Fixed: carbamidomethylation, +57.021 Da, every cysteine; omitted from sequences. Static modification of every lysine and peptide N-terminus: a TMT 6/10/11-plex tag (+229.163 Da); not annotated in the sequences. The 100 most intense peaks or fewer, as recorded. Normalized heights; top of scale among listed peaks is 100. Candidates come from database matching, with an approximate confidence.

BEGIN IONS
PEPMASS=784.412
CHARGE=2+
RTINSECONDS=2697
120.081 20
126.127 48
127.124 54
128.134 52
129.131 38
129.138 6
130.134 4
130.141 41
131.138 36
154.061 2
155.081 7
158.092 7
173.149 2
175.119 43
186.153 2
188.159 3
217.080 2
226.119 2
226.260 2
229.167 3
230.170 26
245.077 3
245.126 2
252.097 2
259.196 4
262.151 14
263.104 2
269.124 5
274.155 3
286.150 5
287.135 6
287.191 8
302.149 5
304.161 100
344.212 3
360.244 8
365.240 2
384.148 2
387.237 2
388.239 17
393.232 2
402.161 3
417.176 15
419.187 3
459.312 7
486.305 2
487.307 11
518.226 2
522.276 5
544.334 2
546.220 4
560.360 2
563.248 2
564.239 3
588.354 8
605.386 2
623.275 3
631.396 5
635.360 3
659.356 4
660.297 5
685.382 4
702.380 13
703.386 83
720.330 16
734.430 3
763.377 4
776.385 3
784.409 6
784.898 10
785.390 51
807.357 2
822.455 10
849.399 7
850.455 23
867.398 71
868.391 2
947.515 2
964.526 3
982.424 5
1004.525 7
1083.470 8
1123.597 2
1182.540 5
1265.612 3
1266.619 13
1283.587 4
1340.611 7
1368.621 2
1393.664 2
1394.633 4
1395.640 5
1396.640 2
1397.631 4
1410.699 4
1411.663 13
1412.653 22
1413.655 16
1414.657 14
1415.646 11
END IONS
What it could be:
#1 YELVTELNDSR (0.90)
Modifications: only the fixed ones
Formula: C65[13C]4H111N16[15N]O24
Theoretical neutral mass: 1566.8092 Da
Share of listed intensity explained: 34%
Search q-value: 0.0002
Protein's organism: Homo sapiens
Order not shown by the fragments: T5-E6, L7-D9
Fragment assignments:
m/z 175.119: y1
m/z 262.151: y2
m/z 393.232: b1
m/z 522.276: b2
m/z 635.360: b3
m/z 734.430: b4
m/z 964.526: b6
m/z 158.092: y1-NH3
m/z 245.126: y2-NH3
m/z 365.240: a1
m/z 784.409: precursor²⁺
m/z 230.170: whole tag
m/z 126.127: tag reporter
m/z 127.124: tag reporter
m/z 128.134: tag reporter
m/z 129.131: tag reporter
m/z 129.138: tag reporter
m/z 130.134: tag reporter
m/z 130.141: tag reporter
m/z 131.138: tag reporter

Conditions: The sample derives from Homo sapiens. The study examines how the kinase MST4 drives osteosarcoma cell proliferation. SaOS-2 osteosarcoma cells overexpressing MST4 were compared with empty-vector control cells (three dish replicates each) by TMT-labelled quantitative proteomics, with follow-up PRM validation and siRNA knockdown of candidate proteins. Cell pellets lysed in SDT buffer, FASP trypsin digestion, TMT 6-plex labelling, high-pH reverse-phase fractionation, nanoLC C18 separation, Orbitrap data-dependent top10 HCD acquisition in positive mode. Experimental condition: strain: SaOS-2; material: osteosarcoma cells; tmt mix: MST4 overexpression and empty vector control, three replicates each. The protein sample was treated with trypsin for digestion. MS/MS on Orbitrap Fusion, fragmentation by HCD.